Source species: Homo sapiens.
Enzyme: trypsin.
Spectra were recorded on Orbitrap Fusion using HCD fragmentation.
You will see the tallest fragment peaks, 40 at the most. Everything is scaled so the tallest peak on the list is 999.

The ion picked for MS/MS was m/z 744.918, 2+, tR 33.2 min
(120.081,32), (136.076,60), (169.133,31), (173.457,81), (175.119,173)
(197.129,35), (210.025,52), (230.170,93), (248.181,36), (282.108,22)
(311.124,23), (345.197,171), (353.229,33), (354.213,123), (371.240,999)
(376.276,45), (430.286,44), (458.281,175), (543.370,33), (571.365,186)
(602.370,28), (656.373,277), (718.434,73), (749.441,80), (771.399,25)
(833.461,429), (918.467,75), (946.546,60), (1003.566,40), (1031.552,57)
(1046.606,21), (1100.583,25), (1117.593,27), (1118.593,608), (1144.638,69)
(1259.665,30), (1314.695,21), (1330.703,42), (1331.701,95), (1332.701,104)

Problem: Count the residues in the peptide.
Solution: Its length is 11 residues.

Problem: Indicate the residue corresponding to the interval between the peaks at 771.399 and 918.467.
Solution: Gap 147.068: phenylalanine (F), residue mass 147.068.

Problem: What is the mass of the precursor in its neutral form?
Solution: By the relation M = (m/z − 1.00728) × 2, M is 1487.821 Da.

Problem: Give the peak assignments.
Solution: 120.081 = imm. F | 169.133 = PV-28 internal | 175.119 = y1 | 197.129 = PV internal | 230.170 = tag ion | 345.197 = b1 | 353.229 = y3-18 | 354.213 = y3-17 | 371.240 = y3 | 430.286 = a2 | 458.281 = b2 | 543.370 = a3 | 571.365 = b3 | 656.373 = y6 | 718.434 = b4 | 771.399 = y7 | 833.461 = b5 | 918.467 = y8 | 946.546 = b6 | 1003.566 = b7 | 1031.552 = y9 | 1100.583 = b8-18 | 1118.593 = b8 | 1144.638 = y10

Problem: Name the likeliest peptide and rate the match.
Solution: [+229.1629]-DLIFDLGDPVR
Match confidence: 0.99

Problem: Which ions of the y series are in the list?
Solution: y1, y3, y6, y7, y8, y9 and y10.

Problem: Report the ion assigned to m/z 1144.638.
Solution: Ion y10 is the peak at m/z 1144.638: the last 10 residues (LIFDLGDPVR), charge 1+.

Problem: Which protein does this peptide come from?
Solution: Dynein regulatory complex subunit 7 (DRC7, Q8IY82), residues 360 to 370.